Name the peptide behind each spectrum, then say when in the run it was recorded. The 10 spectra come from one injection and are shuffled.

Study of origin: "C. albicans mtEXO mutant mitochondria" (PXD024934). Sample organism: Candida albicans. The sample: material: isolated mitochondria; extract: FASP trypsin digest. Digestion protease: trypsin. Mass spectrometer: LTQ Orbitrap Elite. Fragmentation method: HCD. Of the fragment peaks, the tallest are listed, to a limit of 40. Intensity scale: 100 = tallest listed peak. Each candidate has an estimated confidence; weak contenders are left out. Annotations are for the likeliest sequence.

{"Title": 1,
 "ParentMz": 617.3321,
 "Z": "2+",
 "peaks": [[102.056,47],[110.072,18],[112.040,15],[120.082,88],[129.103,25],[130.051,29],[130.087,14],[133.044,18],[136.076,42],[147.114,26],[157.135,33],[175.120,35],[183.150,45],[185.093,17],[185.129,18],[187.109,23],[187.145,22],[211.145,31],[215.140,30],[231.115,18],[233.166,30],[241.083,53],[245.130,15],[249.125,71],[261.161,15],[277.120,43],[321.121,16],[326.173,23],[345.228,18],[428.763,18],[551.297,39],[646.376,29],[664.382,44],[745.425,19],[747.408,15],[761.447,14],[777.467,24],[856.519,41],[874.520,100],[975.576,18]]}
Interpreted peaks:
| m/z | ion |
|---|---|
| 175.120 | y1 |
| 551.297 | y4 |
| 664.382 | y5 |
| 777.467 | y6 |
| 874.520 | y7 |
| 975.576 | y8 |
| 130.051 | b1 |
| 646.376 | y5-H2O |
| 428.763 | y7-H2O++ |
| 241.083 | b2-H2O |
| 102.056 | a1 |
| 183.150 | int. PL-CO |
| 211.145 | int. PL |
| 233.166 | int. LF-CO |
| 261.161 | int. LF |
| 120.082 | F immonium |
Proposed sequence: (ac)-SETPLLFQTR, 0.99
Elution time: 112.1 minutes

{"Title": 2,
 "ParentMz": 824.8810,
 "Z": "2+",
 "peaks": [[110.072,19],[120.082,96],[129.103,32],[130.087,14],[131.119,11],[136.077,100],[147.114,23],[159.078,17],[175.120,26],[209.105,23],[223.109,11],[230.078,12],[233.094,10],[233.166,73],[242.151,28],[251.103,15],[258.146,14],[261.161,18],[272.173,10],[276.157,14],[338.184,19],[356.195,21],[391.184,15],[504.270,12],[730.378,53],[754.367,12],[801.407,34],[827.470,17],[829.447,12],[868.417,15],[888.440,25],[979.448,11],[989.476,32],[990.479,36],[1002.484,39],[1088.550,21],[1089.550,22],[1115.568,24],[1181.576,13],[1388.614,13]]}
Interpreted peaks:
| m/z | ion |
|---|---|
| 147.114 | y1 |
| 276.157 | y2 |
| 391.184 | y3 |
| 504.270 | y4 |
| 754.367 | y6 |
| 868.417 | y7 |
| 1388.614 | y11 |
| 261.161 | b2 |
| 129.103 | y1-H2O |
| 130.087 | y1-NH3 |
| 258.146 | y2-H2O |
| 979.448 | y8-NH3 |
| 233.166 | a2 |
| 223.109 | int. SY-CO |
| 230.078 | int. DN |
| 233.094 | int. SY-H2O |
| 251.103 | int. SY |
| 120.082 | F immonium |
| 136.077 | Y immonium |
Proposed sequence: FIDNYQNSYLDEK, 0.99
Elution time: 75.8 minutes

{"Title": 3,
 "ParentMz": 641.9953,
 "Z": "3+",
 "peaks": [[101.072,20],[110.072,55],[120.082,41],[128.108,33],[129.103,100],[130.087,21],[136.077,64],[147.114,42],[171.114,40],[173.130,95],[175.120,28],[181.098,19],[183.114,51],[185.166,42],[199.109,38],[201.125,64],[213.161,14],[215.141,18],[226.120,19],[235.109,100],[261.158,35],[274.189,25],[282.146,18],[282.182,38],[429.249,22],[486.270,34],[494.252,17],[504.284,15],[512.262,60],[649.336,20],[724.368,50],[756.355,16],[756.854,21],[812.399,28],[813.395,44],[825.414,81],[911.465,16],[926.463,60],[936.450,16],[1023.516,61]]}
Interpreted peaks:
| m/z | ion |
|---|---|
| 147.114 | y1 |
| 261.158 | y2 |
| 429.249 | y4 |
| 486.270 | y5 |
| 649.336 | y6 |
| 812.399 | y7 |
| 911.465 | y8 |
| 756.355 | y13++ |
| 201.125 | b2 |
| 129.103 | y1-H2O |
| 130.087 | y1-NH3 |
| 183.114 | b2-H2O |
| 282.182 | b3-H2O |
| 173.130 | a2 |
| 226.120 | int. GPA |
| 101.072 | Q immonium |
| 110.072 | H immonium |
| 136.077 | Y immonium |
| 756.854 | y13++ 13C |
Proposed sequence: VTVLYDGHQVYYGPANK, 0.99
Elution time: 68.4 minutes

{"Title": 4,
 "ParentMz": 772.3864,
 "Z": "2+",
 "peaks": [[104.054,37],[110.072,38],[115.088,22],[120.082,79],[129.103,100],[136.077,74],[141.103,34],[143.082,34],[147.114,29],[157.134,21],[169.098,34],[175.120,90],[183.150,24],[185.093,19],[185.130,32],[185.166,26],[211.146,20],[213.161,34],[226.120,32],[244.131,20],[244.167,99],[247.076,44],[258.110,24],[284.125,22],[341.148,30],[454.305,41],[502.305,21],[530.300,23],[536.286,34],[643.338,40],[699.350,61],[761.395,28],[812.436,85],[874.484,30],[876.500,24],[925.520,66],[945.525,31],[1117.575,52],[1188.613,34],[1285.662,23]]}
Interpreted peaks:
| m/z | ion |
|---|---|
| 175.120 | y1 |
| 536.286 | y4 |
| 699.350 | y5 |
| 812.436 | y6 |
| 925.520 | y7 |
| 247.076 | b2 |
| 104.054 | M immonium |
| 120.082 | F immonium |
| 136.077 | Y immonium |
Proposed sequence: MDEDKLLYFVDR, 0.90
Elution time: 108.0 minutes

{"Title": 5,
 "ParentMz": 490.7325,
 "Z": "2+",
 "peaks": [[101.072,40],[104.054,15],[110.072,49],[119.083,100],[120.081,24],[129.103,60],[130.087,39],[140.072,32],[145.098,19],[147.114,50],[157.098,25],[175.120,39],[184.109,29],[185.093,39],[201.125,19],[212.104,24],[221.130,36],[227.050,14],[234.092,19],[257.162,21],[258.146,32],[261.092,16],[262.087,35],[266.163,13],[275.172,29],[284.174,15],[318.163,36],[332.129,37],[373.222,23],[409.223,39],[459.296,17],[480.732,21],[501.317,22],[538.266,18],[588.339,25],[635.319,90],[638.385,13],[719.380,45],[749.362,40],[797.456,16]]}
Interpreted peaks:
| m/z | ion |
|---|---|
| 147.114 | y1 |
| 275.172 | y2 |
| 459.296 | y4 |
| 588.339 | y5 |
| 719.380 | y6 |
| 262.087 | b2 |
| 129.103 | y1-H2O |
| 130.087 | y1-NH3 |
| 257.162 | y2-H2O |
| 258.146 | y2-NH3 |
| 234.092 | a2 |
| 332.129 | int. MEA |
| 101.072 | Q immonium |
| 104.054 | M immonium |
Proposed sequence: TC(cam)MEAIQK, 0.99
Elution time: 28.9 minutes

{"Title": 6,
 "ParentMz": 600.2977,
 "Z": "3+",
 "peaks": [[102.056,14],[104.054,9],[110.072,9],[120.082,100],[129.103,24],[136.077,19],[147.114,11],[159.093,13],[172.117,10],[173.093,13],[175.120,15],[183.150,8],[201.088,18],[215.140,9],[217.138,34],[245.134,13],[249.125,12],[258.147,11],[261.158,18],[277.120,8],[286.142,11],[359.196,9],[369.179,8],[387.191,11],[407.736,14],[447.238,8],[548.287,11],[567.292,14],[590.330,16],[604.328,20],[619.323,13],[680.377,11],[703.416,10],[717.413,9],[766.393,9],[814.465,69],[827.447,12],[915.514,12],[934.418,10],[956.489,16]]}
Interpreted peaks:
| m/z | ion |
|---|---|
| 147.114 | y1 |
| 261.158 | y2 |
| 447.238 | y3 |
| 548.287 | y4 |
| 619.323 | y5 |
| 766.393 | y6 |
| 277.120 | b2 |
| 934.418 | b8 |
| 129.103 | y1-H2O |
| 567.292 | y10-NH3++ |
| 249.125 | a2 |
| 286.142 | int. IGD |
| 102.056 | E immonium |
| 120.082 | F immonium |
| 159.093 | W immonium |
Proposed sequence: FEDKEIGDVFATWNK, 0.99
Elution time: 113.5 minutes

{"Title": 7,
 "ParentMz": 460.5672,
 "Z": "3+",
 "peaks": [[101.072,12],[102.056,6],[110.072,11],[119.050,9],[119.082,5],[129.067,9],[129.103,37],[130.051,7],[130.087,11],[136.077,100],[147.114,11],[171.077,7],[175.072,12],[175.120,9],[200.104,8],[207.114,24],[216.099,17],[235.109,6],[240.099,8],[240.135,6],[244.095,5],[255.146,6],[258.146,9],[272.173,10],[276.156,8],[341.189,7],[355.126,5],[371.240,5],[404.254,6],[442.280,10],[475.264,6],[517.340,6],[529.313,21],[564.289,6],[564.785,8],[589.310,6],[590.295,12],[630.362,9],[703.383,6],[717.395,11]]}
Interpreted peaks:
| m/z | ion |
|---|---|
| 147.114 | y1 |
| 276.156 | y2 |
| 404.254 | y3 |
| 517.340 | y4 |
| 235.109 | b2 |
| 129.103 | y1-H2O |
| 130.087 | y1-NH3 |
| 258.146 | y2-H2O |
| 564.289 | y9-H2O++ |
| 564.785 | y9-NH3++ |
| 207.114 | a2 |
| 200.104 | int. AQ |
| 216.099 | int. QD-CO |
| 244.095 | int. QD |
| 101.072 | Q immonium |
| 102.056 | E immonium |
| 136.077 | Y immonium |
Proposed sequence: YAQQDQELKEK, 0.99
Elution time: 22.6 minutes

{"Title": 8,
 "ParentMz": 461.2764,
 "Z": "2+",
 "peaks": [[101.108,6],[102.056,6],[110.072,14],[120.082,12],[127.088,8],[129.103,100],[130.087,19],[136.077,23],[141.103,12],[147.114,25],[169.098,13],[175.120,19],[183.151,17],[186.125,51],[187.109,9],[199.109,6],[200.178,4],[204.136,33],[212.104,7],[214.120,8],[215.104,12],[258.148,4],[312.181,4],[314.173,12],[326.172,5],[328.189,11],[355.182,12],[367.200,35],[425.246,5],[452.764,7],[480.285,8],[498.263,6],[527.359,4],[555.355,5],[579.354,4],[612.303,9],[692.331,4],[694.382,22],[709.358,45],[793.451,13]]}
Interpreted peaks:
| m/z | ion |
|---|---|
| 147.114 | y1 |
| 204.136 | y2 |
| 367.200 | y3 |
| 480.285 | y4 |
| 579.354 | y5 |
| 694.382 | y6 |
| 793.451 | y7 |
| 555.355 | b5 |
| 129.103 | y1-H2O |
| 130.087 | y1-NH3 |
| 186.125 | y2-H2O |
| 187.109 | y2-NH3 |
| 326.172 | b3-NH3 |
| 425.246 | b4-NH3 |
| 101.108 | a1 |
| 200.178 | a2 |
| 527.359 | a5 |
| 452.764 | precursor-NH3++ |
| 314.173 | int. VDV |
| 328.189 | int. DVI |
| 136.077 | Y immonium |
Proposed sequence: KVDVIYGK, 0.99
Elution time: 29.5 minutes

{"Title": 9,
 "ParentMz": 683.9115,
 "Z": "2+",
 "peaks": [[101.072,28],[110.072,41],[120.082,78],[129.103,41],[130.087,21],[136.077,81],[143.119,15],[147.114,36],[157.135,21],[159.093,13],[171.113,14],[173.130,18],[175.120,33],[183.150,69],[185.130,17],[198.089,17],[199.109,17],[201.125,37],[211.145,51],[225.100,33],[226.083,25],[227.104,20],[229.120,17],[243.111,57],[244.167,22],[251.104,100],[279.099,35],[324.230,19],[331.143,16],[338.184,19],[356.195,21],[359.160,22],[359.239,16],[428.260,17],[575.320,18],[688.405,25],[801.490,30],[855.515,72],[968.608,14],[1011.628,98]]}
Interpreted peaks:
| m/z | ion |
|---|---|
| 175.120 | y1 |
| 359.239 | y3 |
| 575.320 | y5 |
| 688.405 | y6 |
| 801.490 | y7 |
| 1011.628 | y9 |
| 243.111 | b2 |
| 356.195 | b3 |
| 225.100 | b2-H2O |
| 226.083 | b2-NH3 |
| 338.184 | b3-H2O |
| 101.072 | a1 |
| 324.230 | int. LPI |
Proposed sequence: QNLPILITDAIR, 0.99
Elution time: 122.5 minutes

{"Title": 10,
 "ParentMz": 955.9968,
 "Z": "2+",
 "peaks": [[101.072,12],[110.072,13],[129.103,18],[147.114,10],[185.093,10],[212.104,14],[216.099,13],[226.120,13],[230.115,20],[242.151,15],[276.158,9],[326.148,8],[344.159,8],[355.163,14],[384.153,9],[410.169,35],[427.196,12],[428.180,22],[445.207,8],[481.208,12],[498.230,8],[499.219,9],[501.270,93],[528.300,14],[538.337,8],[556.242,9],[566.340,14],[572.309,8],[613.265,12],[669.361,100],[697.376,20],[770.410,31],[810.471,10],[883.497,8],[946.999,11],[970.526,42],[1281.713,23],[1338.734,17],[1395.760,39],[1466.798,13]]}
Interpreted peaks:
| m/z | ion |
|---|---|
| 147.114 | y1 |
| 276.158 | y2 |
| 501.270 | y4 |
| 572.309 | y5 |
| 669.361 | y6 |
| 770.410 | y7 |
| 883.497 | y8 |
| 970.526 | y9 |
| 1281.713 | y12 |
| 1338.734 | y13 |
| 1395.760 | y14 |
| 1466.798 | y15 |
| 230.115 | b2 |
| 344.159 | b3 |
| 445.207 | b4 |
| 129.103 | y1-H2O |
| 212.104 | b2-H2O |
| 326.148 | b3-H2O |
| 427.196 | b4-H2O |
| 428.180 | b4-NH3 |
| 498.230 | b5-H2O |
| 499.219 | b5-NH3 |
| 556.242 | b6-NH3 |
| 613.265 | b7-NH3 |
| 101.072 | a1 |
| 946.999 | precursor-H2O++ |
| 216.099 | int. TN |
| 226.120 | int. PQ |
| 355.163 | int. PQE |
Proposed sequence: QTNTAGGPTISLTPAPQEK, 0.99
Elution time: 62.1 minutes